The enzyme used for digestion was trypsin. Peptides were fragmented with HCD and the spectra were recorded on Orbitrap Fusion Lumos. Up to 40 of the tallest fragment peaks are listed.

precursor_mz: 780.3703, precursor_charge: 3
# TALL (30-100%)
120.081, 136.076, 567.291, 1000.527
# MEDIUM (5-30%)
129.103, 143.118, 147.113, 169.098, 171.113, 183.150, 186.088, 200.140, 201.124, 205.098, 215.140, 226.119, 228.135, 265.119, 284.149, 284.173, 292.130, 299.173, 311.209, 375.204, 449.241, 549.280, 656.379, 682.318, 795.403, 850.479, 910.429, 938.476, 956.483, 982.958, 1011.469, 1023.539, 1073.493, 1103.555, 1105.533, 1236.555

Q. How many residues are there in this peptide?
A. It contains 21 residues.

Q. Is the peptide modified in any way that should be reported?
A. Modifications to report: none.

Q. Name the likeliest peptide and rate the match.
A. FGIGPAIENGFYYDIDPGEHK - confident

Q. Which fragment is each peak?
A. 136.08 (Y immonium), 567.29 (y(5)), 120.08 (F immonium), 910.43 (y(8)), 1073.49 (y(9)), 682.32 (y(6)), 1011.47 (y(18)++), 284.15 (y(5)++), 982.96 (y(17)++), 129.10 (y(1)-H2O), 205.10 (b(2)), 795.40 (y(7)), 1236.56 (y(10)), 1103.56 (b(11)), 284.17 (y(2)), 143.12 (GI-CO internal), 938.48 (b(10)-H2O), 375.20 (b(4)), 228.14 (GIG internal), 956.48 (b(10)), 147.11 (y(1)), 226.12 (GPA internal), 549.28 (y(5)-H2O), 171.11 (GI internal), 656.38 (b(7)), 169.10 (PA internal)

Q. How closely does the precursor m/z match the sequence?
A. The mass error is -0.7 ppm, as the calculated m/z is 780.3708.

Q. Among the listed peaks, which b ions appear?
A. b2, b4, b7, b10 and b11.

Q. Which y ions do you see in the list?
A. y1, y2, y5, y6, y7, y8, y9, y10, y17 and y18.